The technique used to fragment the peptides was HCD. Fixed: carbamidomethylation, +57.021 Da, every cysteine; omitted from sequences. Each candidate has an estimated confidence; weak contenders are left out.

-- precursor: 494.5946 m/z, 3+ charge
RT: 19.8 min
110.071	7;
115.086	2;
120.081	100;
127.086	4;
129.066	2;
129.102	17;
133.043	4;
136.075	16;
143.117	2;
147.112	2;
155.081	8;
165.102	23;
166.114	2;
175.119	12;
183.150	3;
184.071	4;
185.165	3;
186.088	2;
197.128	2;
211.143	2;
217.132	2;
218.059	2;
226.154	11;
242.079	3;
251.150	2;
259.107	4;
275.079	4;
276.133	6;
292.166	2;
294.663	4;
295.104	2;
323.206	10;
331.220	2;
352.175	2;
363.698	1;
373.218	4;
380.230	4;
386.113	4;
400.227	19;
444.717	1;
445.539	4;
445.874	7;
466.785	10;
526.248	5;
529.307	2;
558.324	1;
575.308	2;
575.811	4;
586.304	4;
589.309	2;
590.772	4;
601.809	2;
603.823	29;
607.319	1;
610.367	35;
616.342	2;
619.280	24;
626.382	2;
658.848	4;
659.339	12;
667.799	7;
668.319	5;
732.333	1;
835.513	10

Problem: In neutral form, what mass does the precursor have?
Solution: 1480.762 Da; that is (m/z − 1.00728) times 3.

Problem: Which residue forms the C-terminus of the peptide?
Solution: R, arginine.

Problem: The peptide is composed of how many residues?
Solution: 14 residues.

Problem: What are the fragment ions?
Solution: 120.08 imm. F, 127.09 int. GP-CO, 129.07 int. AG, 133.04 imm. C(cam), 155.08 int. GP, 175.12 y1, 183.15 int. PL-CO, 186.09 int. QG, 211.14 int. PL, 218.06 int. GC, 226.15 int. PK, 259.11 b2-NH3, 275.08 int. GCG, 276.13 b2, 323.21 int. PPK, 380.23 int. GPPK, 400.23 y4, 466.79 y9++, 575.31 y11++, 603.82 y12++, 610.37 y6, 659.34 y13-NH3++, 835.51 y8

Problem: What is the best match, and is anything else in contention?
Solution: FQGCGPPKPLPAGR
Conf.: 0.99
Lower-ranked matches: nothing close

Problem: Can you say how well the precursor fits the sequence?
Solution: The calculated m/z equals 494.5942; accordingly, the error equals +0.7 ppm.

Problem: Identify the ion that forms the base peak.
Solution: m/z 120.081 is due to imm. F, that is, the immonium ion of phenylalanine.

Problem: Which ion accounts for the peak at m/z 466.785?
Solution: The ion observed at m/z 466.785 is y9++. It represents the last 9 residues (PPKPLPAGR), charge 2+.